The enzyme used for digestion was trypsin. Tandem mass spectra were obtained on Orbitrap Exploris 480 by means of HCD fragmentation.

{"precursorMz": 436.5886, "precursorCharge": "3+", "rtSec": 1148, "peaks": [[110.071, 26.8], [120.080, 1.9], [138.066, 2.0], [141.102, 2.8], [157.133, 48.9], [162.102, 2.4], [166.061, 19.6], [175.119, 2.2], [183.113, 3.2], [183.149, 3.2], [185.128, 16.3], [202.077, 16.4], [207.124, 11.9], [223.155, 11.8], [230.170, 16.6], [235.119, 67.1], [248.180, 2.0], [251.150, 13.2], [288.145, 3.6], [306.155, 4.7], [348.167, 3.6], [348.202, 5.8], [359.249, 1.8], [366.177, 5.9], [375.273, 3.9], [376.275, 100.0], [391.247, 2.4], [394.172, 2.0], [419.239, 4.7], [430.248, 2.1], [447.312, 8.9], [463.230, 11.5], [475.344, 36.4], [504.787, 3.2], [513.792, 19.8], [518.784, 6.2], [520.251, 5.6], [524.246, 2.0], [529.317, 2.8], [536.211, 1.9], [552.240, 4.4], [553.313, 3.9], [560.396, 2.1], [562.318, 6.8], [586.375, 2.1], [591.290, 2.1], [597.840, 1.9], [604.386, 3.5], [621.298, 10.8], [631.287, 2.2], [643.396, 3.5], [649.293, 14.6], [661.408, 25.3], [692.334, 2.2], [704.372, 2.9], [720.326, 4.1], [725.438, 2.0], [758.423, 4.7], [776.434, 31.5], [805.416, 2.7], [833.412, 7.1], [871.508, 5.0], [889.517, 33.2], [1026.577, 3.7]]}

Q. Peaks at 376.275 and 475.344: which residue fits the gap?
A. That is a gap of 99.069, so it matches valine (V) (residue mass 99.068).

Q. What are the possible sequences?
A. LAPHLDGEVK[TMT6plex], 99%

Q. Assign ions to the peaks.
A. [(376.275, "y_1"), (235.119, "PH internal"), (157.133, "a_2"), (475.344, "y_2"), (889.517, "y_6"), (776.434, "y_5"), (110.071, "H immonium"), (661.408, "y_4"), (513.792, "y_7++"), (230.170, "tag ion"), (185.128, "b_2"), (649.293, "PHLDGE internal"), (251.150, "HL internal"), (207.124, "PH-CO internal"), (223.155, "HL-CO internal"), (463.230, "PHLD internal"), (833.412, "b_8"), (562.318, "y_8++"), (366.177, "HLD internal"), (348.202, "PHL internal"), (520.251, "PHLDG internal"), (871.508, "y_6-H2O"), (306.155, "APH internal"), (419.239, "b_4"), (758.423, "y_5-H2O"), (553.313, "y_8-H2O++"), (1026.577, "y_7"), (604.386, "y_3"), (643.396, "y_4-H2O"), (504.787, "y_7-H2O++"), (704.372, "b_7"), (805.416, "a_8"), (391.247, "a_4"), (586.375, "y_3-H2O"), (597.840, "y_9++"), (359.249, "y_1-NH3")]